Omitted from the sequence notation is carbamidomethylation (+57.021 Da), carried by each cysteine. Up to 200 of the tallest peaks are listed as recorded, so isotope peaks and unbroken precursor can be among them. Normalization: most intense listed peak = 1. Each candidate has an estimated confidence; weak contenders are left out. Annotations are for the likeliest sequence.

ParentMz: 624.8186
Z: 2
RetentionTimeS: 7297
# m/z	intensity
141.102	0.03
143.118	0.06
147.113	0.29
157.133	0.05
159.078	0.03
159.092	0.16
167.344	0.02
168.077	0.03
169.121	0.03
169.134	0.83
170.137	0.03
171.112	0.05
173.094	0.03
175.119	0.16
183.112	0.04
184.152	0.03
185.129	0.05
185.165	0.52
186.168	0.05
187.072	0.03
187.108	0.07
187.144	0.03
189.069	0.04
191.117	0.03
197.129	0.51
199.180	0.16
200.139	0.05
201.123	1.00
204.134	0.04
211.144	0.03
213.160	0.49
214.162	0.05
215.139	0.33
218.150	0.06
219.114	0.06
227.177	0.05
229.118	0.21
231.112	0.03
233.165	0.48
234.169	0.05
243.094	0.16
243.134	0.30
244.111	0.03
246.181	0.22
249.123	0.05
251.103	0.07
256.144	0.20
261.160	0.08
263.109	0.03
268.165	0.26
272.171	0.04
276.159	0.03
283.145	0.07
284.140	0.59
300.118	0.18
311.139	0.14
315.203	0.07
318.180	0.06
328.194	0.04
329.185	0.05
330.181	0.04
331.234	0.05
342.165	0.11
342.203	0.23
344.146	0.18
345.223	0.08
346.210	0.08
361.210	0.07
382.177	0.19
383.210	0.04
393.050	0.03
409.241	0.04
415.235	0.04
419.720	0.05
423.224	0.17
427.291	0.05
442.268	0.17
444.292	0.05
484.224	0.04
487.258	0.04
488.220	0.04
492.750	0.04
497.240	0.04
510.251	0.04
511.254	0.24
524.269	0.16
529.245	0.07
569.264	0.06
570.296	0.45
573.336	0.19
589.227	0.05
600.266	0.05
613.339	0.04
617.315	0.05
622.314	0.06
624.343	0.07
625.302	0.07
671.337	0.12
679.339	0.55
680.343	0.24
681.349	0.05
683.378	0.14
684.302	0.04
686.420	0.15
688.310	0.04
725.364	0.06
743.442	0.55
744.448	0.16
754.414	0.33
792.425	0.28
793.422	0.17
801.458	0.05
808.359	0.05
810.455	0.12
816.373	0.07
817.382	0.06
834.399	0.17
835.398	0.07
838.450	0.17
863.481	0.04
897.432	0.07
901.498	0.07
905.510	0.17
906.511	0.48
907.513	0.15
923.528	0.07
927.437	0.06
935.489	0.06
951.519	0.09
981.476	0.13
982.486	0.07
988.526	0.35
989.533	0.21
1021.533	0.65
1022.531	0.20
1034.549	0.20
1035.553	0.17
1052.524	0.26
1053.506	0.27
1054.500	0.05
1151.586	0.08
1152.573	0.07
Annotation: y_1 +K at 147.113; y_2 +V at 246.181; y_3 +D at 361.210; y_4 +Y at 524.269; y_5 +F at 671.337; y_6 +Y at 834.399; y_7 +F at 981.476; y_8 +A at 1052.524; y_9 +V at 1151.586; b_2 +PV at 197.129; b_3 +A at 268.165; b_4 +F at 415.235; b_6 +YF at 725.364; a_2 at 169.134; a_2 13C at 170.137; y_6 13C at 835.398; y_7 13C at 982.486
Hits:
1) PVAFYFYDVK [0.99]
Mods: none
Protein: Dipeptidyl anminopeptidase (B9G79_06675, A0A1Z3N727)
Protein positions: 348-357

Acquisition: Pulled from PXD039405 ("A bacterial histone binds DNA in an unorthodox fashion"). Experimental condition: organism: Bdellovibrio bacteriovorus; material: cells; extract: whole cell extract; method: Q Exactive, HCD, 120 min gradient. Digestion enzyme: trypsin. The spectra were recorded with HCD fragmentation.